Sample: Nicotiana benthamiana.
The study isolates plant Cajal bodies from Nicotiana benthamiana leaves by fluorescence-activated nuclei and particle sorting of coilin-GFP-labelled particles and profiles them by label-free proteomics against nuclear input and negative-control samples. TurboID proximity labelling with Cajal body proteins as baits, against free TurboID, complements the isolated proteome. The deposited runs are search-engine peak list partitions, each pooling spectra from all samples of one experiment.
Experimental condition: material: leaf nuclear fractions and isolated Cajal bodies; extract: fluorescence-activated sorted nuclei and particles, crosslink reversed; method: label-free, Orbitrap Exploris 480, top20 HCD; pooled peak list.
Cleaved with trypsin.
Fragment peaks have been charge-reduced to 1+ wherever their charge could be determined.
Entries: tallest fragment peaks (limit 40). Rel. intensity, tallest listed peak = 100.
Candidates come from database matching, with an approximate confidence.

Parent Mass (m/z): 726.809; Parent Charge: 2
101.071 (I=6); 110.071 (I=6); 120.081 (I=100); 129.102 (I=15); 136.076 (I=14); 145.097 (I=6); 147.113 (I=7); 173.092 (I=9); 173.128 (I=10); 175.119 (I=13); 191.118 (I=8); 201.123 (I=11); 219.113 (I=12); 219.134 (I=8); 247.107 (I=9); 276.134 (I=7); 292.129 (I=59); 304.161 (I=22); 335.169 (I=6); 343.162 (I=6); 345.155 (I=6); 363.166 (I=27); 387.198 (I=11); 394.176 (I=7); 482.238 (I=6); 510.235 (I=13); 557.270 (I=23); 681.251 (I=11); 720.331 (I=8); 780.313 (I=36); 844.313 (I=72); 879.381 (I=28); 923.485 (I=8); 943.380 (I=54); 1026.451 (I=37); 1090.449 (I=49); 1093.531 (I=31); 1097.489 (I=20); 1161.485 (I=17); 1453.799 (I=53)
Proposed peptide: SGFAFVYM[Oxidation]DDER, 99%
Theoretical neutral mass: 1451.6027 Da
Share of listed intensity explained: 73%
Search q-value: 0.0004
Neutral mass: 1451.603 Da
Order not shown by the fragments: S1-F3, M8-D10
Peak annotations: 120.081: F immonium; 844.313: y6+; 292.129: b3+; 943.380: y7+; 1090.449: y8+; 1026.451: y8-CH4SO+; 780.313: y6-CH4SO+; 879.381: y7-CH4SO+; 363.166: b4+; 304.161: y2+; 1097.489: y9-CH4SO+; 1161.485: y9+; 136.076: Y immonium; 175.119: y1+; 510.235: b5+; 219.113: FA internal; 681.251: y5+; 191.118: FA-CO internal; 276.134: GFA internal; 335.169: a4+; 482.238: a5+; 345.155: b4-H2O+